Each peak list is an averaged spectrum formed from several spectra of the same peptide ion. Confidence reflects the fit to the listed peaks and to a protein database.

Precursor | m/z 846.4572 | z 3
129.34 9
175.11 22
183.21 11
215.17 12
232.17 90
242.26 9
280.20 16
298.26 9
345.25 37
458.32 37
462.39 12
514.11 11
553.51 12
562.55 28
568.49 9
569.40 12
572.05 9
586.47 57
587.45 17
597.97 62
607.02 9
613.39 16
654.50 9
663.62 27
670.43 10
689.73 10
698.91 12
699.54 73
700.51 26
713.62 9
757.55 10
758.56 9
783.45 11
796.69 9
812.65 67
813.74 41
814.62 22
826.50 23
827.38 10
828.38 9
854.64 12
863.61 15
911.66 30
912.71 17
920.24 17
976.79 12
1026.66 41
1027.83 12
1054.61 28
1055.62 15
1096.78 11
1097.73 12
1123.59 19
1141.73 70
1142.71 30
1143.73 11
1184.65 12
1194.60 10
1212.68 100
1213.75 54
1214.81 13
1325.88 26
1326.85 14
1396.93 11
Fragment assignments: 175.11 y1 | 232.17 y2 | 345.25 y3 | 458.32 y4 | 586.47 y5 | 699.54 y6 | 812.65 y7 | 911.66 y8 | 1026.66 y9 | 514.11 y9^2+ | 1141.73 y10 | 1325.88 y12 | 1396.93 y13 | 613.39 b5 | 670.43 b6 | 757.55 b7 | 1054.61 b10 | 863.61 b17^2+ | 920.24 b18^2+ | 976.79 b19^2+ | 215.17 y2-17 | 568.49 y5-18 | 569.40 y5-17 | 826.50 b8-18 | 1123.59 b11-18 | 597.97 b12-18^2+ | 854.64 b17-18^2+ | 607.02 b12^2+ or y11^2+ | 654.50 b13-18^2+ or y12-18^2+ | 663.62 y12^2+ or b13^2+ | 698.91 b14^2+ or y13^2+ | 1212.68 b12 or y11 | 587.45 y5 13C | 700.51 y6 13C | 813.74 y7 13C | 827.38 b8-18 13C | 912.71 y8 13C | 1055.62 b10 13C | 1142.71 y10 13C | 1326.85 y12 13C
Peptide call: RTPEEGSSPLSALADDVLLQILGR (confident, 99%)
Monoisotopic mass: 2536.3497 Da | Explained intensity: 78% | Bond coverage: 16 of 23

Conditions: Derived from Zea mays. The fragmentation method was HCD. Fragment masses are of low resolution, good to about 0.5 m/z.